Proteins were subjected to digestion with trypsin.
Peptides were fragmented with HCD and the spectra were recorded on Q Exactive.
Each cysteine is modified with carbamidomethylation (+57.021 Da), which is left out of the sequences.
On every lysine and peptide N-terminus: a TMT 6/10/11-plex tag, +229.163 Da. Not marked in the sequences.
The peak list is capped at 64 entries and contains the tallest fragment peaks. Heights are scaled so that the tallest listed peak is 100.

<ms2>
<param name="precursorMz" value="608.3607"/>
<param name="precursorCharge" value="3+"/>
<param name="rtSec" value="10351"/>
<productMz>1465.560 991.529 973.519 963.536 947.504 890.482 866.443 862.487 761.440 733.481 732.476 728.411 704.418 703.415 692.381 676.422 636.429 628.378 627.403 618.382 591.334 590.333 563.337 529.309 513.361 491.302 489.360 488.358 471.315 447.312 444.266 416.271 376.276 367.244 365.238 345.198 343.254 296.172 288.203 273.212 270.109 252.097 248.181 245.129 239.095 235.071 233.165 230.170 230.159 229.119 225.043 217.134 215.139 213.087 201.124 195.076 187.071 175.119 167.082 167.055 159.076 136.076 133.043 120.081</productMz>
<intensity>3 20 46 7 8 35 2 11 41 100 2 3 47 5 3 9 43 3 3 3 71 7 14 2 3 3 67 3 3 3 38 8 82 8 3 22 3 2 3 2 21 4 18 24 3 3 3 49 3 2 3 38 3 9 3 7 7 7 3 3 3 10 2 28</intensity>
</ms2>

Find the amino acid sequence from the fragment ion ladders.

With m/z 608.3607 and charge 3+, the precursor has a neutral mass of 1822.060 Da.

From a start of water plus a proton (19.018), the y ions read from the C-terminal end:
y1 376.276: +357.258 = K(+229.16)
y2 489.360: +113.084 = L/I
y3 636.429: +147.069 = F
y4 733.481: +97.052 = P
From the last y ion up to MH+: 1089.59 = an unassigned stretch

Take a proton (1.007) as the start and read the b series from the N-terminus:
b1 345.198: +344.191 = D with the terminal +229.16
b2 444.266: +99.068 = V
b3 591.334: +147.068 = F
b4 704.418: +113.084 = L/I
b5 761.440: +57.022 = G
b6 890.482: +129.042 = E
b7 991.529: +101.047 = T

b 991.529 plus y 733.481 differs from the neutral mass plus two protons by 99.06 = V

The peptide DVFLGETVPFIK is the match, with a theoretical mass of 1822.065 Da. Note that the steps do not separate L from I.

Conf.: 99%
Peak annotations: 120.081 [F immonium]; 159.076 [GE-CO internal]; 187.071 [GE internal]; 201.124 [TV internal]; 217.134 [PF-CO internal]; 230.170 [intact tag]; 245.129 [PF internal]; 345.198 [b1]; 367.244 [y4²⁺]; 376.276 [y1]; 416.271 [a2]; 444.266 [b2]; 489.360 [y2]; 563.337 [a3]; 591.334 [b3]; 636.429 [y3]; 676.422 [a4]; 704.418 [b4]; 733.481 [y4]; 761.440 [b5]; 862.487 [a6]; 890.482 [b6]; 963.536 [a7]; 973.519 [b7-H2O]; 991.529 [b7]